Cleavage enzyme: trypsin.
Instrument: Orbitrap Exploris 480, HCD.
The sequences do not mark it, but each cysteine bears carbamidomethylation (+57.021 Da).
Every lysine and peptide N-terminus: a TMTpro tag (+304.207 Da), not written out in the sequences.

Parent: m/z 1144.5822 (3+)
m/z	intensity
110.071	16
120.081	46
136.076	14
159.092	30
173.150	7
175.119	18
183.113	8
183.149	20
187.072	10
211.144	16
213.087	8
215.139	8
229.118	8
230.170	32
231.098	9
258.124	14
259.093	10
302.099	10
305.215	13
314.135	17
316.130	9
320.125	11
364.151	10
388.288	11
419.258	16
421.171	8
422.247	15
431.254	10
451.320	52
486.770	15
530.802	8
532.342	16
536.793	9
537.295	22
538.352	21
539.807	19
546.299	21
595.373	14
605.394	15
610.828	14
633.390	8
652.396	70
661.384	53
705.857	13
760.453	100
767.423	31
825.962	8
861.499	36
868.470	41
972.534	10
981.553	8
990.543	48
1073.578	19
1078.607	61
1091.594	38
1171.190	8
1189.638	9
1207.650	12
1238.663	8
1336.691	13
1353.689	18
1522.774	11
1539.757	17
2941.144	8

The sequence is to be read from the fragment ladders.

Taking the precursor at m/z 1144.5822 with its charge of 3+, we get a neutral mass of 3430.725 Da.

We read the y series from the C-terminus, starting from water plus a proton (19.018):
y1 451.320: +432.302 = K(+304.21)
y2 538.352: +87.032 = S
y3 595.373: +57.021 = G
y4 652.396: +57.023 = G
y5 767.423: +115.027 = D
y6 868.470: +101.047 = T
y7 981.553: +113.083 = L/I
y8 1078.607: +97.054 = P
y9 1207.650: +129.043 = E
y10 1336.691: +129.041 = E
y11 1522.774: +186.083 = W
From the final y ion to the whole peptide (MH+): 1908.96 = a stretch that the mass alone does not identify

b ladder, starting at 1.007 for a proton, read from the N-terminus:
b1 419.258: +418.251 = N with the terminal +304.21
b2 532.342: +113.084 = L/I
b3 661.384: +129.042 = E
b4 760.453: +99.069 = V
b5 861.499: +101.046 = T
b6 990.543: +129.044 = E
b7 1091.594: +101.051 = T
b8 1238.663: +147.069 = F
b9 1353.689: +115.026 = D
b? 1539.757: +186.068 = a gap (could be W, or A + D, or E + G, in either order)

The complement of y 1522.774 lies 370.21 from b 1539.757: a stretch that the mass alone does not identify

Reading, N- to C-terminus: NLEVTETFD{186.068}{370.21}WEEPLTDGGSK (unresolved stretches are given as masses). L is written for L/I.

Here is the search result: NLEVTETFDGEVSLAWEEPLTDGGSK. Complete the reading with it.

Gap 186.068 -> GE (186.064)
Gap 370.21 -> VSLA (370.222)
The whole peptide comes to 3430.728 Da, against 3430.725 measured.

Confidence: 99%
Interpreted peaks:
120.081,F immonium
159.092,W immonium
183.149,int(PL-28)
187.072,int(GE)
211.144,int(PL)
213.087,int(TE-18)
215.139,int(LT)
229.118,int(EV)
231.098,int(TE)
258.124,int(AW)
259.093,int(EE)
302.099,int(DGE)
305.215,tag ion
316.130,int(WE)
320.125,int(FDG)
364.151,int(TFD)
419.258,b1
421.171,int(TFDG)
451.320,y1
530.802,y8-18^2
532.342,b2
538.352,y2
539.807,y8^2
595.373,y3
633.390,a3
652.396,y4
661.384,b3
760.453,b4
767.423,y5
861.499,b5
868.470,y6
972.534,b6-18
981.553,y7
990.543,b6
1073.578,b7-18
1078.607,y8
1091.594,b7
1189.638,y9-18
1207.650,y9
1238.663,b8
1336.691,y10
1353.689,b9
1522.774,y11
1539.757,b11